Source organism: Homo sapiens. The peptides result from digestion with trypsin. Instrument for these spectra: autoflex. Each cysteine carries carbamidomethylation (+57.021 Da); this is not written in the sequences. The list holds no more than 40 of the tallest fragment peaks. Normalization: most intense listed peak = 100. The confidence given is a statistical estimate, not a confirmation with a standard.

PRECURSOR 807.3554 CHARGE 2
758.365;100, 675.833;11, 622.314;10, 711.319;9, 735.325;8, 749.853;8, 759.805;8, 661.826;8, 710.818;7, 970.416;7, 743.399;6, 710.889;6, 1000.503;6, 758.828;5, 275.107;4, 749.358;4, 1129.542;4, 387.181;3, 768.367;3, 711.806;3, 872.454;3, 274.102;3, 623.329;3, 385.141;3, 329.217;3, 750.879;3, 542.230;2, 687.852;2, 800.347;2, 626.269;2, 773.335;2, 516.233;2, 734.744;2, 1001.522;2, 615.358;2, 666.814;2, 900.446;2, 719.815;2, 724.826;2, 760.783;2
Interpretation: SGELEQEEERLS[+79.9663]K, almost certain, 99%
Modifications: phosphorylation on S12; Formula: C62H105N18O30P; Intensity explained: 56%; Cleavages seen: 6 of 12; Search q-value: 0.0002; Organism: Homo sapiens; Residues whose order the peaks leave open: S1-G2, E8-K13
Assignments: 758.365 parent-H3PO4++ | 735.325 y11++ | 970.416 y7 | 743.399 y6-H3PO4 | 1000.503 y8-H3PO4 | 1129.542 y9-H3PO4 | 387.181 b4 | 872.454 y7-H3PO4 | 274.102 b3 | 329.217 y3-H3PO4 | 626.269 b6-H2O | 773.335 b7 | 516.233 b5